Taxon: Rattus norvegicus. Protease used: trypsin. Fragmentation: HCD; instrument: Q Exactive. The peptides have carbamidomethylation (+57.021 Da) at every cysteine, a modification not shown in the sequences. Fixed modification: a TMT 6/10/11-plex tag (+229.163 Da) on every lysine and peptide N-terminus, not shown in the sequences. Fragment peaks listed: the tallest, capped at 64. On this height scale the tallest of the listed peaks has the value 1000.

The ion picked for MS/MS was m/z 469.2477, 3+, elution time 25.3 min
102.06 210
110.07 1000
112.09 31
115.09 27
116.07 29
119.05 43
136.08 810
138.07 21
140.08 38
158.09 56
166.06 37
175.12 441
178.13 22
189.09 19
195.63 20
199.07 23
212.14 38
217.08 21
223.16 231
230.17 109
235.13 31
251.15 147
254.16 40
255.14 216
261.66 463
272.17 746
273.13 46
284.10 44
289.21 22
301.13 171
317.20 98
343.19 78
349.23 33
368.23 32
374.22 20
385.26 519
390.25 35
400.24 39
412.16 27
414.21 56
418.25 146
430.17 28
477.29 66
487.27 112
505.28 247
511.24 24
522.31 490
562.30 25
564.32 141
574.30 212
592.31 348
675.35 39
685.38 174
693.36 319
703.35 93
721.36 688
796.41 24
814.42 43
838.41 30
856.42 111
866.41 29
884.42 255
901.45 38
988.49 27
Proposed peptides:
#1 STSSEYHIPR	99%
Mods: only the fixed ones | Formula: C58[13C]4H97N16[15N]O20 | Monoisotopic mass: 1404.7200 Da | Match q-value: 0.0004 | Protein: High affinity immunoglobulin gamma Fc receptor I (Fcgr1a, A0A0B4J2J0) | Taxon: Rattus norvegicus | Residues the ladder does not order: none
Assignments:
175.12  y1 +R
272.17  y2 +P
385.26  y3 +I
522.31  y4 +H
261.66  y4++
685.38  y5 +Y
343.19  y5++
814.42  y6 +E
901.45  y7 +S
988.49  y8 +S
317.20  b1 +S
418.25  b2 +T
505.28  b3 +S
592.31  b4 +S
721.36  b5 +E
884.42  b6 +Y
511.24  b7++ +H
158.09  y1-NH3
254.16  y2-H2O
255.14  y2-NH3
368.23  y3-NH3
796.41  y6-H2O
400.24  b2-H2O
487.27  b3-H2O
574.30  b4-H2O
703.35  b5-H2O
866.41  b6-H2O
289.21  a1
390.25  a2
477.29  a3
564.32  a4
693.36  a5
856.42  a6
189.09  internal TS
199.07  internal SE-H2O
217.08  internal SE
223.16  internal HI-CO
251.15  internal HI
273.13  internal YH-CO
301.13  internal YH
412.16  internal EYH-H2O
414.21  internal YHI
430.17  internal EYH
102.06  imm. E
110.07  imm. H
112.09  imm. R-NH3
136.08  imm. Y
230.17  cleaved tag